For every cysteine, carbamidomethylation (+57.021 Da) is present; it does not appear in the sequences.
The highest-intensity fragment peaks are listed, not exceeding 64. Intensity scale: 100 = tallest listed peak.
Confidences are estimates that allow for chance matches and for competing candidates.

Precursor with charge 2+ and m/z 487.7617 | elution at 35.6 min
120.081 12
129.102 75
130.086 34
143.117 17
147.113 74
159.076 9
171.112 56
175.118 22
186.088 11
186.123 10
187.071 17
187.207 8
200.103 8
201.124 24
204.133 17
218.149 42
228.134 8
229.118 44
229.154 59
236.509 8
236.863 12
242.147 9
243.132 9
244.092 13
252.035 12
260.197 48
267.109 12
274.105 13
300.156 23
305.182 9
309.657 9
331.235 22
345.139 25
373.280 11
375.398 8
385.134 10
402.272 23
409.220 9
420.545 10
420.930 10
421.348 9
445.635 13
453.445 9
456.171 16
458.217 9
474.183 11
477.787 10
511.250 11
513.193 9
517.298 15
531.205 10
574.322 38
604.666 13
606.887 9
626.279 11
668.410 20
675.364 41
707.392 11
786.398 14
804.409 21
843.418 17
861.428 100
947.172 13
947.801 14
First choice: LGETGDAIAK
Probability: 99%
Modified residues: none
Formula: C41H71N11O16
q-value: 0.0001
Explained peaks: 147.113 y1 | 218.149 y2 | 331.235 y3 | 402.272 y4 | 517.298 y5 | 574.322 y6 | 675.364 y7 | 804.409 y8 | 861.428 y9 | 171.112 b2 | 300.156 b3 | 458.217 b5 | 129.102 y1-18 | 130.086 y1-17 | 201.124 y2-17 | 786.398 y8-18 | 843.418 y9-18 | 626.279 b7-18 | 143.117 a2 | 159.076 int TG | 187.071 int GE | 244.092 int GDA | 274.105 int TGD | 345.139 int GETG

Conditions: Digestion enzyme: trypsin. Acquisition: HCD on Q Exactive.